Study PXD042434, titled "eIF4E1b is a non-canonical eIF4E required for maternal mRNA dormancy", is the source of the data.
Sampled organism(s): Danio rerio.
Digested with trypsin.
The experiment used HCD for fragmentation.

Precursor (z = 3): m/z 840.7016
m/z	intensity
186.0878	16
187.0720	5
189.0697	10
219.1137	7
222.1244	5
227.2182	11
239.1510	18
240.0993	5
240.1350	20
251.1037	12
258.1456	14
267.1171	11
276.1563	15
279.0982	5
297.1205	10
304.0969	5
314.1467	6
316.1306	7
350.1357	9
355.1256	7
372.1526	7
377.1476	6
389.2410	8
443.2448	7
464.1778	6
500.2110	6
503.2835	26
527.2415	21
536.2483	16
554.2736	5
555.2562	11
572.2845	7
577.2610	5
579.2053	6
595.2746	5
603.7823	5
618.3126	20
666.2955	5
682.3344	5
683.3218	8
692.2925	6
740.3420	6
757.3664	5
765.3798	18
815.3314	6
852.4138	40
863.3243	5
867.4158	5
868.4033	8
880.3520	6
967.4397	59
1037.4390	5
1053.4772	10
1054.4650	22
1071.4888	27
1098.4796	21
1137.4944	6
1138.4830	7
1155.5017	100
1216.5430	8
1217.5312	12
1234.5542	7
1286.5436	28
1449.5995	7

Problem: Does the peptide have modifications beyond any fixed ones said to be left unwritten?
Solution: No, none.

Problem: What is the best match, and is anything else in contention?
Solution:
#1 QKWEQGQADYMGMDSFDNIEK, almost certain, 99%

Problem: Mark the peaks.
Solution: y10 = 1155.5017; y8 = 967.4397; y7 = 852.4138; y11 = 1286.5436; b9 = 1071.4888; y4 = 503.2835; b9-NH3 = 1054.4650; y9 = 1098.4796; b9-H2O++ = 527.2415; b2-NH3 = 240.1350; y5 = 618.3126; b2-H2O = 239.1510; y6 = 765.3798; int. QG = 186.0878; b9++ = 536.2483; y2 = 276.1563; y2-H2O = 258.1456; b10-NH3 = 1217.5312; int. DY-CO = 251.1037; b4-NH3 = 555.2562; int. MG = 189.0697; b9-H2O = 1053.4772; int. ADY = 350.1357; b10-H2O = 1216.5430; b7-NH3 = 868.4033; b5-NH3 = 683.3218; y3 = 389.2410; y12 = 1449.5995; b10 = 1234.5542; int. GQAD = 372.1526; b4 = 572.2845; y10-NH3 = 1138.4830; b3 = 443.2448; int. WE = 316.1306; int. FDN = 377.1476; int. QGQ = 314.1467; y10-H2O = 1137.4944; b6-NH3 = 740.3420; int. SFDN = 464.1778; b3++ = 222.1244; int. DY = 279.0982; b5-H2O = 682.3344; b6 = 757.3664; b4-H2O = 554.2736; int. GMD = 304.0969; int. AD = 187.0720; b7-H2O = 867.4158

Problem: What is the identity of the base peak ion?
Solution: m/z 1155.5017 is identified as y10, representing the last 10 residues (GMDSFDNIEK), charge 1+.